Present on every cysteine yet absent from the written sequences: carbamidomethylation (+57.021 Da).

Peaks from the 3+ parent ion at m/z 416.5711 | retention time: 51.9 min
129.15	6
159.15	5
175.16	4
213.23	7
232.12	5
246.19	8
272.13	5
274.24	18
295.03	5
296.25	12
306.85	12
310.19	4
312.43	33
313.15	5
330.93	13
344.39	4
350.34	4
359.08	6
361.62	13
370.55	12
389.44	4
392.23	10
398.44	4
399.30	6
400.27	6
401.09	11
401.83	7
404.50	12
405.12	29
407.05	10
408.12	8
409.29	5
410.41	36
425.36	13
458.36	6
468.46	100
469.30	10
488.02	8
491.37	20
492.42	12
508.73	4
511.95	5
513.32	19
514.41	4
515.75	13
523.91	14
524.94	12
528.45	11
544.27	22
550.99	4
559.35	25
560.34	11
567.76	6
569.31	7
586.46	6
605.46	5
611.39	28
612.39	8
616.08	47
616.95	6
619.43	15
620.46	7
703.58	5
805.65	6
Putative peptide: QALPVQWLHR (firm)
Modified residues: none; Molecular formula: C58H90N18O13; Theoretical neutral mass: 1246.6935 Da; Precursor mass error: -1.6 ppm; Intensity explained: 38%; Bonds covered: 7 of 9; Source protein: E3 ubiquitin-protein ligase listerin (Ltn1, Q6A009); Location: 958-967; Protein's organism: Mus musculus; Neutral mass: 1246.691 Da
Assigned peaks:
129.15	6 (?)
159.15	5 (imm W)
175.16	4 (y1)
213.23	7 (?)
232.12	5 (?)
246.19	8 (?)
272.13	5 (?)
274.24	18 (?)
295.03	5 (?)
296.25	12 (b3-17)
306.85	12 (?)
310.19	4 (?)
312.43	33 (y2)
313.15	5 (b3)
330.93	13 (?)
344.39	4 (?)
350.34	4 (?)
359.08	6 (?)
361.62	13 (?)
370.55	12 (y5^2+)
389.44	4 (?)
392.23	10 (?)
398.44	4 (?)
399.30	6 (?)
400.27	6 (?)
401.09	11 (?)
401.83	7 (?)
404.50	12 (?)
405.12	29 (?)
407.05	10 (?)
408.12	8 (?)
409.29	5 (?)
410.41	36 (b4)
425.36	13 (y3)
458.36	6 (?)
468.46	100 (y7^2+)
469.30	10 (?)
488.02	8 (?)
491.37	20 (b5-18)
492.42	12 (?)
508.73	4 (?)
511.95	5 (?)
513.32	19 (?)
514.41	4 (?)
515.75	13 (?)
523.91	14 (?)
524.94	12 (?)
528.45	11 (b9-18^2+)
544.27	22 (?)
550.99	4 (?)
559.35	25 (?)
560.34	11 (?)
567.76	6 (?)
569.31	7 (?)
586.46	6 (?)
605.46	5 (?)
611.39	28 (y4)
612.39	8 (y4 isotope)
616.08	47 (?)
616.95	6 (?)
619.43	15 (b6-18)
620.46	7 (?)
703.58	5 (?)
805.65	6 (?)

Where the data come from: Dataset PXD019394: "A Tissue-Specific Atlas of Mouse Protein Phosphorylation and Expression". The material is from Mus musculus. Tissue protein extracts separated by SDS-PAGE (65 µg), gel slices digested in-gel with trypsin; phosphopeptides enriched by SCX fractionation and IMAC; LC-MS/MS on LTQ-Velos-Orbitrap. The sample: run type: fraction series; material: brain; extract: whole proteome, in-gel tryptic digest; fraction: 3. Protein digestion was performed with trypsin. Acquired with CID fragmentation. Fragment m/z values are accurate only to about 0.5.